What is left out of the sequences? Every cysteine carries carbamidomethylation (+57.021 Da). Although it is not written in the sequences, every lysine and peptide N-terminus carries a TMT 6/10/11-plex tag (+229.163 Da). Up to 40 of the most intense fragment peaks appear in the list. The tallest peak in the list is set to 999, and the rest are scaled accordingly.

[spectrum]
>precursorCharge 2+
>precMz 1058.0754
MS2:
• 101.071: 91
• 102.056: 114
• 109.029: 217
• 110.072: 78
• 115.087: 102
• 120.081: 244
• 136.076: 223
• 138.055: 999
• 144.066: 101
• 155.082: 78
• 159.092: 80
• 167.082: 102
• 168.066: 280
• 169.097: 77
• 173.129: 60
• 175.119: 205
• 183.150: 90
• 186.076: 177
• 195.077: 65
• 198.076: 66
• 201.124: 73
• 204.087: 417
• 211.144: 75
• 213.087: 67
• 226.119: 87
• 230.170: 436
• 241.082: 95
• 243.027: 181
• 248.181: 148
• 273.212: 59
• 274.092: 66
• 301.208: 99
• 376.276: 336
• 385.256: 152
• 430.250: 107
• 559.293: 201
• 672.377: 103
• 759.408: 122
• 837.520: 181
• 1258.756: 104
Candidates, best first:
#1 AEELSPAALS[Phospho]PLLEPIR (prob. 0.90)
Modifications: phosphorylation on S10
Calculated monoisotopic mass: 2114.1227 Da
Precursor mass error: +6.4 ppm
Bonds covered: 8 of 16
Source protein: Rho guanine nucleotide exchange factor 35 (ARHGEF35, A5YM69)
Residues: 441-457
Observed mass: 2114.136 Da
Order taken from the database: P6-S10, P11-E14, P15-I16
Marked peaks: cleaved tag at 230.17, y1 at 175.12, b3 at 559.29, y7 at 837.52, y3 at 385.26, b5 at 759.41, Imm-E at 102.06, b2 at 430.25, y12-H3PO4 at 1258.76, b4 at 672.38, b1 at 301.21, a1 at 273.21

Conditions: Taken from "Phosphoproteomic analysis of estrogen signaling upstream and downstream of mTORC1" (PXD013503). Species sampled: Homo sapiens. Instrument | Q Exactive.